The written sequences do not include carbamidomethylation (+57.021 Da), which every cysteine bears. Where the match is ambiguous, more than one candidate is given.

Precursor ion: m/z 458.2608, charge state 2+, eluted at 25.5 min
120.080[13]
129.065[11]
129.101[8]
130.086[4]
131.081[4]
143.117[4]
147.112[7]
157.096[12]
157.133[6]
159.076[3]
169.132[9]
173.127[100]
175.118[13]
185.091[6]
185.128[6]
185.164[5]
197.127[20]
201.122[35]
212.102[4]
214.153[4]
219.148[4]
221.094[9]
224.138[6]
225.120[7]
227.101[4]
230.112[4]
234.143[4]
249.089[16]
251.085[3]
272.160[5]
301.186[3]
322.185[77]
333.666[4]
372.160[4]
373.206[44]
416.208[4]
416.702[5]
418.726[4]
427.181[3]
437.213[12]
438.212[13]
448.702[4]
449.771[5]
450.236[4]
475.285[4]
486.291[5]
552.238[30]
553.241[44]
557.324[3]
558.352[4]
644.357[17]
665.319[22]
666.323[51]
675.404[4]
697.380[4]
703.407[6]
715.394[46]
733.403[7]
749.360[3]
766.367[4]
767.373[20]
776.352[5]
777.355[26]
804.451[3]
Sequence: SLASALPEK (99%)
Elemental formula: C40H70N10O14
Monoisotopic mass: 914.5073 Da
Cleavages seen: 6 of 8
Protein: Uncharacterized protein F44E2.8 (F44E2.8, P34438)
Residues: 18-26
Protein's organism: Caenorhabditis elegans
Measured neutral mass: 914.507 Da
Order taken from the database: S1-L2, P7-E8
Peaks accounted for:
120.080[13] [none]
129.065[11] [none]
129.101[8] [y1-18]
130.086[4] [y1-17]
131.081[4] [none]
143.117[4] [none]
147.112[7] [y1]
157.096[12] [none]
157.133[6] [none]
159.076[3] [none]
169.132[9] [none]
173.127[100] [a2]
175.118[13] [none]
185.091[6] [none]
185.128[6] [none]
185.164[5] [none]
197.127[20] [none]
201.122[35] [b2]
212.102[4] [int ASA-18]
214.153[4] [none]
219.148[4] [none]
221.094[9] [none]
224.138[6] [none]
225.120[7] [none]
227.101[4] [none]
230.112[4] [int ASA]
234.143[4] [none]
249.089[16] [none]
251.085[3] [none]
272.160[5] [b3]
301.186[3] [none]
322.185[77] [none]
333.666[4] [none]
372.160[4] [none]
373.206[44] [y3]
416.208[4] [none]
416.702[5] [none]
418.726[4] [none]
427.181[3] [none]
437.213[12] [none]
438.212[13] [none]
448.702[4] [none]
449.771[5] [none]
450.236[4] [none]
475.285[4] [none]
486.291[5] [y4]
552.238[30] [none]
553.241[44] [none]
557.324[3] [y5]
558.352[4] [none]
644.357[17] [y6]
665.319[22] [none]
666.323[51] [none]
675.404[4] [none]
697.380[4] [y7-18]
703.407[6] [none]
715.394[46] [y7]
733.403[7] [none]
749.360[3] [none]
766.367[4] [none]
767.373[20] [none]
776.352[5] [none]
777.355[26] [none]
804.451[3] [none]

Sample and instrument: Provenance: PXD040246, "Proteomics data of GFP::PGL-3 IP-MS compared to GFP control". The specimen is from Caenorhabditis elegans. Sample details: material: embryos; treatment: heat stress (26 °C); extract: GFP-Trap immunoprecipitation. The protein sample was treated with trypsin for digestion. Acquisition: HCD on Orbitrap Exploris 480.